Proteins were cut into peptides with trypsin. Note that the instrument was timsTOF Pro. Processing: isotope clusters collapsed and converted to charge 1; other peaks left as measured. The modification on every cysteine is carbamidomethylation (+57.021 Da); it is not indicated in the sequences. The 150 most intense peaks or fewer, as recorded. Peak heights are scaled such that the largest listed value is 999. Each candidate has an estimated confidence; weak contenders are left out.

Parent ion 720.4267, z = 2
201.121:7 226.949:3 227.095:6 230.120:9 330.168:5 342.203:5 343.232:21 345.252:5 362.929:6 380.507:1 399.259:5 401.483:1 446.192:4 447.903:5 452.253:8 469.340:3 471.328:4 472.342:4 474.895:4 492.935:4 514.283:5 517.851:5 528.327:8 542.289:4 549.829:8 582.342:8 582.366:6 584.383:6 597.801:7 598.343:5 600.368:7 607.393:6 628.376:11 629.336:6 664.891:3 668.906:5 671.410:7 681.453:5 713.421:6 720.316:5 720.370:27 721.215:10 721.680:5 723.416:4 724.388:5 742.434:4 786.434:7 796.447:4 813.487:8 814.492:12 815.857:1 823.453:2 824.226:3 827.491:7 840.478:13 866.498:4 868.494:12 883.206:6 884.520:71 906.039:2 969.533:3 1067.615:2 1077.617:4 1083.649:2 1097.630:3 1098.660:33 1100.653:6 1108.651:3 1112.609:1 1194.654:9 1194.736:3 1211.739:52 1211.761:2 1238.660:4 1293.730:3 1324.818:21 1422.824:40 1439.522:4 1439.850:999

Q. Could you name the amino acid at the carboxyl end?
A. Lysine (K).

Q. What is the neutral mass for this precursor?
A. 1438.839 Da, the result of (m/z minus 1.00728) times 2.

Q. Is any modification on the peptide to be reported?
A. Yes, it is modified: hydroxyisobutyrylation on K4.

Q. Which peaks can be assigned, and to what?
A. {"201.121": "a2", "342.203": "b3", "343.232": "y3", "471.328": "y4", "549.829": "y9²⁺", "582.366": "y5-H2O", "600.368": "y5", "723.416": "b6-H2O", "724.388": "b6-NH3", "796.447": "y7-NH3", "813.487": "y7", "823.453": "b7-NH3", "840.478": "b7", "866.498": "y8-H2O", "884.520": "y8", "969.533": "b8", "1097.630": "b9", "1098.660": "y9", "1194.654": "b10", "1211.739": "y10", "1293.730": "b11", "1324.818": "y11", "1439.850": "parent"}

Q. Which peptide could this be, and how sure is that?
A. DLLK[hydroxyisobutyryl]ANVEKPVK (prob. 90%)